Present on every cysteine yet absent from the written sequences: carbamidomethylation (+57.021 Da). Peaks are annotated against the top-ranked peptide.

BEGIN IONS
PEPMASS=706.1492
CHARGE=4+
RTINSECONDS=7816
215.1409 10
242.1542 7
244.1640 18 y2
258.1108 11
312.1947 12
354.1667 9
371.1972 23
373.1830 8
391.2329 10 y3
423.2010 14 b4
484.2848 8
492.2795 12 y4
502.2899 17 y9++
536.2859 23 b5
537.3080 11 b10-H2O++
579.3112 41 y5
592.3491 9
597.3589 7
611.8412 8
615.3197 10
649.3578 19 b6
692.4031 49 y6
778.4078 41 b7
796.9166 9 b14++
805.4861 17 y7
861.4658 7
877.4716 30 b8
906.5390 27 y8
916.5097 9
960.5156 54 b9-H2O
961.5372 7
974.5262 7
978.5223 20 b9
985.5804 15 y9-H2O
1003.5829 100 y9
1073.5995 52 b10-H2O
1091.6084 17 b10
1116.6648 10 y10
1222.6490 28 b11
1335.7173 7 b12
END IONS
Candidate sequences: {"ADVHLLEVTLMLQELLPTILSTFPK": "99%"}
Chemical formula: C131H217N29O37S | Theoretical neutral mass: 2820.5711 Da | Explained intensity: 81% | Bonds covered: 19 of 24 | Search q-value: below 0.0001

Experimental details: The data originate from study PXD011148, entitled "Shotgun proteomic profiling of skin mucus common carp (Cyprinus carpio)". Species sampled: Cyprinus carpio. Sample conditions: material: skin mucus; treatment: Ichthyophthirius multifiliis exposure by cohabitation; time: 1 day post-exposure; group: exposed 1 day. The proteins underwent trypsin digestion. Instrument used: TripleTOF 5600.